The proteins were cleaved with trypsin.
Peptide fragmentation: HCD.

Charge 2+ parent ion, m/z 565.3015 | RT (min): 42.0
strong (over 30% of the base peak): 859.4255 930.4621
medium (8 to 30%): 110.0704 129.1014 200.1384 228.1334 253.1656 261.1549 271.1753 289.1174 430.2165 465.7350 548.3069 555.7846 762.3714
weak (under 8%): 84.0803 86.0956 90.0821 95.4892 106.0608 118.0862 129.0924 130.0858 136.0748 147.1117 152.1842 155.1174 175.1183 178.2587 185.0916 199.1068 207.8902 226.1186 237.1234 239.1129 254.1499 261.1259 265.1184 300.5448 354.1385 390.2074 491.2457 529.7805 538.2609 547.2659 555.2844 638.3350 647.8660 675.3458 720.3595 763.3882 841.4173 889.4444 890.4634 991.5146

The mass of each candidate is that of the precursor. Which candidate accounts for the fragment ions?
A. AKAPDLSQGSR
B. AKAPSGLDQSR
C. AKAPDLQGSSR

AKAPSGLDQSR, labeled B.

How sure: confident, 99%
Explained peaks:
m/z 84.0803: imm K-17
m/z 86.0956: imm L/I
m/z 175.1183: y1
m/z 185.0916: internal PS
m/z 200.1384: b2
m/z 228.1334: b5^2
m/z 253.1656: b3-18
m/z 254.1499: b3-17
m/z 271.1753: b3
m/z 390.2074: y3
m/z 430.2165: y8^2
m/z 465.7350: y9^2
m/z 529.7805: y10^2
m/z 675.3458: y6
m/z 762.3714: y7
m/z 841.4173: y8-18
m/z 859.4255: y8
m/z 930.4621: y9